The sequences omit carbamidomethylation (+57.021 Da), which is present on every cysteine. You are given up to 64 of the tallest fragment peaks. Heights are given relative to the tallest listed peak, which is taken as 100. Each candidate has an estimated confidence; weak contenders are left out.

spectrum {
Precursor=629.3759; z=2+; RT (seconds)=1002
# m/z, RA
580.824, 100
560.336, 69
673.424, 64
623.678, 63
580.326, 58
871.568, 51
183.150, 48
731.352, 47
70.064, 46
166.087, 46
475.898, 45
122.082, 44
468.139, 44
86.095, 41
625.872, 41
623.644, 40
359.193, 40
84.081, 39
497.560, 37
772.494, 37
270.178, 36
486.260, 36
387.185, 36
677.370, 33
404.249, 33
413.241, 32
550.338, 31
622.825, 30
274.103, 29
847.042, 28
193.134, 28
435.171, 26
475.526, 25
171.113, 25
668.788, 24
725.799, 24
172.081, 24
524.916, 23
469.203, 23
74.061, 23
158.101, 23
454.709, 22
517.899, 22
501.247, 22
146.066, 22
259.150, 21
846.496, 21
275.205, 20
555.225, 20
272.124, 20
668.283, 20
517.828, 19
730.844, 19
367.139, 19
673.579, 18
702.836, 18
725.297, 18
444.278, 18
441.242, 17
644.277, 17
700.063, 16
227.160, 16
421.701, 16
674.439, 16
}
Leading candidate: GTDIVVLGVEKK
Conf.: firm
Not ruled out: nothing close
Modified residues: none
Formula: C56H100N14O18
Share of listed intensity explained: 27%
Backbone bonds with an ion: 8 of 11
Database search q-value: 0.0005
From protein: Proteasome subunit alpha type (PSMA8, A0A9L0SVS6)
Organism: Equus caballus
Neutral mass: 1256.737 Da
Interpreted peaks: 74.061 -> immonium T, 84.081 -> immonium K-NH3, 86.095 -> immonium L/I, 274.103 -> b3, 275.205 -> y2, 359.193 -> a4, 387.185 -> b4, 404.249 -> y3, 486.260 -> b5, 550.338 -> y10^2+, 560.336 -> y5, 673.424 -> y6, 772.494 -> y7, 871.568 -> y8

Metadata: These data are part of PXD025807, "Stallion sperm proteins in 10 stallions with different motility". Sample organism: Equus caballus. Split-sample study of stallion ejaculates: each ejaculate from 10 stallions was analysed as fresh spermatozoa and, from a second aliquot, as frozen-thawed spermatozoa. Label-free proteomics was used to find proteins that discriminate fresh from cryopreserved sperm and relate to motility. The sample: material: spermatozoa; method: reversed-phase UHPLC, positive ESI, Q-TOF, auto MS/MS, label-free. The digest was prepared with trypsin. Spectra were acquired by CID fragmentation.